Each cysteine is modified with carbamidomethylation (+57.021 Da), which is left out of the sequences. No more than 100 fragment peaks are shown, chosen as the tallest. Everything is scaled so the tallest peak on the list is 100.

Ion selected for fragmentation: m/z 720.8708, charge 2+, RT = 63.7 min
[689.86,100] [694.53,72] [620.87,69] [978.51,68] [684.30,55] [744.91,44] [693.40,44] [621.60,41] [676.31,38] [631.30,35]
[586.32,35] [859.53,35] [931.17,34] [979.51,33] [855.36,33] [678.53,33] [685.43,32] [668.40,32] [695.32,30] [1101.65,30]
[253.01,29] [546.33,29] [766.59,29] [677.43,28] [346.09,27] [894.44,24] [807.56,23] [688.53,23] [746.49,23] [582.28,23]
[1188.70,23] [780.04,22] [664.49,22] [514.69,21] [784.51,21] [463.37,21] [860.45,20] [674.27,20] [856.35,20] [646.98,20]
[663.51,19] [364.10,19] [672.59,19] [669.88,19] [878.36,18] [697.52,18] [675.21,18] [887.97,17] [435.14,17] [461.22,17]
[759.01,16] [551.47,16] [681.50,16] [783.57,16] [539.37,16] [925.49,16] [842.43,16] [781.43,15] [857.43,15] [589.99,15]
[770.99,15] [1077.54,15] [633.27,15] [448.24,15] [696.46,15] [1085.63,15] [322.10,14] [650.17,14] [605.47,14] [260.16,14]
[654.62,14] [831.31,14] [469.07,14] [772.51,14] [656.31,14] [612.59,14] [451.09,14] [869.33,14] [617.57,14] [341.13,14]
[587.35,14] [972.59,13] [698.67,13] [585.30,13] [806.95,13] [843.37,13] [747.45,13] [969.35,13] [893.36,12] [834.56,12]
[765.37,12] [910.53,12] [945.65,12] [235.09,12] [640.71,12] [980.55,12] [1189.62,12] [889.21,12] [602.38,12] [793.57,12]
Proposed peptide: DHSEILDGISNIK, 99%
Elemental formula: C61H101N17O23
Calculated mass: 1439.7256 Da
Precursor mass error: +1.0 ppm
Precursor neutral mass: 1439.727 Da
Order not fixed by the main ion series: G8-I9, S10-N11, I12-K13
Peaks accounted for: 235.09 = b2-H2O | 253.01 = b2 | 260.16 = y2 | 322.10 = b3-H2O | 451.09 = b4-H2O | 461.22 = y4 | 469.07 = b4 | 551.47 = y10²⁺ | 582.28 = b5 | 631.30 = y6 | 663.51 = y12²⁺ | 746.49 = y7 | 747.45 = y7+i | 859.53 = y8 | 860.45 = y8+i | 972.59 = y9 | 1101.65 = y10 | 1188.70 = y11 | 1189.62 = y11+i

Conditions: Sample organism: Homo sapiens. Sample conditions: strain: 38HK (HPV38 E6/E7-transformed keratinocytes); material: nuclear protein extract; extract: tandem affinity purification (IgG then calmodulin). Proteins were subjected to digestion with trypsin. For these measurements the instrument was LTQ Orbitrap Elite and fragmentation was done by CID. Low-resolution MS/MS; allow 0.5 m/z on fragment masses.